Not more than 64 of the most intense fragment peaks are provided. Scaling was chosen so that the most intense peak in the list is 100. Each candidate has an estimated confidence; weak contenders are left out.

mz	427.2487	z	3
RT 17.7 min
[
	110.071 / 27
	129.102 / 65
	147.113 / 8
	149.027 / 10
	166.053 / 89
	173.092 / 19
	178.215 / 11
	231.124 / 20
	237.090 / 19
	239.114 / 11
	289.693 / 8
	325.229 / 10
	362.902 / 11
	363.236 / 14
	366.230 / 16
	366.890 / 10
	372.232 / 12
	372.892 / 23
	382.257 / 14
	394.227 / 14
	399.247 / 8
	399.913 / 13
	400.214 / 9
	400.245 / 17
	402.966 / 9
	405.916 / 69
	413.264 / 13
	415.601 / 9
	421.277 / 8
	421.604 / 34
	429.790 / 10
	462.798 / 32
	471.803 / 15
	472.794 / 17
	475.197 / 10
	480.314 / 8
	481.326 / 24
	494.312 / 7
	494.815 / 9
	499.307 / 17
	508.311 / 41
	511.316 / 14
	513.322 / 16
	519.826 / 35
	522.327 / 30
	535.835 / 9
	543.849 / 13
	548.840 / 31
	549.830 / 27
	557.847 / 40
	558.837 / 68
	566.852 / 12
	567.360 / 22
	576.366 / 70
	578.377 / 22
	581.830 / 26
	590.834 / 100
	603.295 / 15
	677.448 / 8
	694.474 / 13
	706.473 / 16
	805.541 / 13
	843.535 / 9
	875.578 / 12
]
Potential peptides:
- VPRKPVKHTAM(ox), 0.99
Molecular formula: C56H98N18O14S
Monoisotopic mass: 1278.7231 Da
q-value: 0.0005
Neutral mass: 1278.724 Da
Stretches of unproven order: P2-K4
Fragment annotation: 110.071 is Imm-H, 166.053 is y(1)+, 173.092 is y(2)-CH4SO+, 237.090 is y(2)+, 289.693 is b(5)++, 382.257 is internal PRK, 394.227 is y(10)+++, 400.214 is y(7)++, 405.916 is precursor-CH4SO+++, 462.798 is b(8)-H2O++, 471.803 is b(8)++, 475.197 is y(4)+, 481.326 is b(4)+, 513.322 is b(9)-H2O++, 522.327 is b(9)++, 548.840 is b(10)-H2O++, 557.847 is b(10)++, 558.837 is y(10)-CH4SO++, 578.377 is b(5)+, 581.830 is y(10)-H2O++, 590.834 is y(10)++, 603.295 is y(5)+, 677.448 is b(6)+, 706.473 is internal PRKPVK, 805.541 is b(7)+

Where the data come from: Species: Homo sapiens. Sample conditions: extract: HLA-I bound peptides (immunoprecipitation). The peptides under study were measured in the absence of a protease digestion step. The instrument was Orbitrap Fusion Lumos, and the fragmentation method was HCD.